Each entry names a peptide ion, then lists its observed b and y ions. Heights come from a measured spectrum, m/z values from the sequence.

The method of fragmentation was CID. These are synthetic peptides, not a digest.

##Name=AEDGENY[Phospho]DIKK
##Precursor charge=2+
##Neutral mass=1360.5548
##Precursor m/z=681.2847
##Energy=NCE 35
Peak m/z             RelativeIntensity    Annotation
275.208              200                  y_2+
388.292              300                  y_3+
430.699              200                  y_6++
502.178              400                  b_5+
503.319              400                  y_4+
523.731              4299                 y_8++
581.245              9999                 y_9++
616.221              200                  b_6+
645.766              500                  y_10++
746.348              300                  y_5+
859.251              300                  b_7+
860.391              900                  y_6+
974.278              300                  b_8+
989.434              100                  y_7+
1046.455             600                  y_8+
1087.362             300                  b_9+
1161.482             1200                 y_9+
1215.457             300                  b_10+
$$$$

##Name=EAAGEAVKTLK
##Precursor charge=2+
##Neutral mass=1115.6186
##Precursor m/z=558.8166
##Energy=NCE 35
Peak m/z             RelativeIntensity    Annotation
201.087              666                  b_2+
361.245              2666                 y_3+
423.258              1999                 y_8++
458.777              9999                 y_9++
489.340              2666                 y_4+
494.295              2666                 y_10++
588.408              1999                 y_5+
628.294              666                  b_7+
659.445              4665                 y_6+
788.488              1333                 y_7+
845.509              3332                 y_8+
916.546              1999                 y_9+
970.520              1333                 b_10+
$$$$

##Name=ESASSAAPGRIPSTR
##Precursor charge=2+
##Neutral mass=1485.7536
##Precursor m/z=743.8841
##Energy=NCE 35
Peak m/z             RelativeIntensity    Annotation
276.167              200                  y_2+
288.119              200                  b_3+
363.199              200                  y_3+
375.151              100                  b_4+
393.733              100                  y_7++
442.259              1200                 y_8++
457.720              200                  b_10++
460.251              2400                 y_4+
462.183              200                  b_5+
477.778              700                  y_9++
513.296              700                  y_10++
514.262              100                  b_11++
533.220              400                  b_6+
556.812              800                  y_11++
573.336              1700                 y_5+
600.328              700                  y_12++
604.257              300                  b_7+
635.847              1200                 y_13++
679.363              9999                 y_14++
701.310              600                  b_8+
729.437              700                  y_6+
786.458              100                  y_7+
883.511              1000                 y_8+
914.433              1400                 b_10+
954.548              300                  y_9+
1025.585             200                  y_10+
1027.517             1300                 b_11+
1124.569             100                  b_12+
1199.649             100                  y_12+
1211.601             300                  b_13+
1312.649             1200                 b_14+
1357.718             400                  y_14+
$$$$

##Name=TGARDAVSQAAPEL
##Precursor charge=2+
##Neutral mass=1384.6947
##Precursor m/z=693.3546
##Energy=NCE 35
Peak m/z             RelativeIntensity    Annotation
358.197              5000                 y_3+
429.234              700                  y_4+
479.241              200                  b_10++
500.271              300                  y_5+
501.242              200                  b_5+
514.760              300                  b_11++
563.286              300                  b_12++
572.279              200                  b_6+
627.807              800                  b_13++
628.330              500                  y_6+
642.831              200                  y_13++
671.347              1200                 b_7+
715.362              700                  y_7+
758.379              200                  b_8+
886.438              600                  b_9+
957.475              1200                 b_10+
1028.512             9999                 b_11+
$$$$

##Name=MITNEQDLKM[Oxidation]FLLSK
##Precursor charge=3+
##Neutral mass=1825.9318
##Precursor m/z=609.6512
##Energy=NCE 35
Peak m/z             RelativeIntensity    Annotation
245.132              400                  b_2+
498.302              900                  y_8++
589.265              700                  b_5+
619.844              200                  y_10++
684.320              200                  b_11++
741.387              600                  y_12++
791.911              9999                 y_13++
832.351              100                  b_7+
840.920              200                  b_14++
848.453              1600                 y_14++
$$$$

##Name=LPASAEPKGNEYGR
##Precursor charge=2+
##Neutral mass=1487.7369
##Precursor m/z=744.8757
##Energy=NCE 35
Peak m/z             RelativeIntensity    Annotation
282.181              100                  b_3+
369.213              300                  b_4+
395.204              1100                 y_3+
412.206              400                  y_7++
426.235              200                  b_9++
440.250              300                  b_5+
460.733              500                  y_8++
483.256              300                  b_10++
524.246              400                  y_4+
525.254              400                  y_9++
547.777              200                  b_11++
560.773              200                  y_10++
569.293              1800                 b_6+
604.289              1999                 y_11++
629.309              300                  b_12++
638.289              400                  y_5+
639.807              1000                 y_12++
666.346              300                  b_7+
688.334              5000                 y_13++
695.311              1999                 y_6+
794.441              400                  b_8+
823.406              500                  y_7+
920.458              9999                 y_8+
965.505              300                  b_10+
1049.501             2300                 y_9+
1094.548             900                  b_11+
1120.538             600                  y_10+
1207.570             900                  y_11+
1257.611             100                  b_12+
1278.607             1100                 y_12+
1375.660             100                  y_13+
$$$$

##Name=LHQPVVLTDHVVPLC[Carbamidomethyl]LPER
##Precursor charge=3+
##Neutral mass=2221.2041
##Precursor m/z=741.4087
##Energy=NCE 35
Peak m/z             RelativeIntensity    Annotation
251.150              1800                 b_2+
379.209              1700                 b_3+
401.214              100                  y_3+
442.737              200                  y_7++
514.298              200                  y_4+
570.812              900                  b_10++
610.334              500                  y_10++
620.346              1300                 b_11++
669.880              2700                 b_12++
674.398              300                  b_6+
718.372              400                  y_12++
774.914              300                  y_13++
787.482              200                  b_7+
873.982              200                  y_15++
884.466              3701                 y_7+
911.506              200                  b_16++
922.509              9999                 y_16++
983.534              1700                 y_8+
986.538              6601                 y_17++
1003.557             300                  b_9+
1082.603             400                  y_9+
1219.662             100                  y_10+
$$$$

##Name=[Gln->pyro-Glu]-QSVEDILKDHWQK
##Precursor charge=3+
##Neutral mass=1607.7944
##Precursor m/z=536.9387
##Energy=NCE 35
Peak m/z             RelativeIntensity    Annotation
199.071              500                  b_2+
275.171              300                  y_2+
298.140              1100                 b_3+
299.658              1700                 y_4++
357.172              400                  y_5++
421.219              2500                 y_6++
427.182              600                  b_4+
461.251              2099                 y_3+
477.761              3200                 y_7++
542.209              1200                 b_5+
574.783              1800                 b_10++
591.817              9501                 y_9++
598.310              1600                 y_4+
655.293              900                  b_6+
656.338              9999                 y_10++
667.822              1100                 b_11++
705.872              1600                 y_11++
713.337              1700                 y_5+
731.852              3401                 b_12++
749.388              100                  y_12++
768.377              200                  b_7+
841.432              1000                 y_6+
954.516              300                  y_7+
1011.499             800                  b_9+
1148.558             300                  b_10+
$$$$

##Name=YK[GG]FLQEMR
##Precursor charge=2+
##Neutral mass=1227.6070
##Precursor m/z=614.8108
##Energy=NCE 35
Peak m/z             RelativeIntensity    Annotation
175.119              100                  y_1+
306.159              1600                 y_2+
406.208              1999                 b_2+
435.202              1400                 y_3+
533.279              1000                 y_7++
553.277              1400                 b_3+
563.261              2600                 y_4+
666.361              1000                 b_4+
676.345              2199                 y_5+
794.420              700                  b_5+
823.413              9999                 y_6+
923.462              900                  b_6+
1054.503             500                  b_7+
$$$$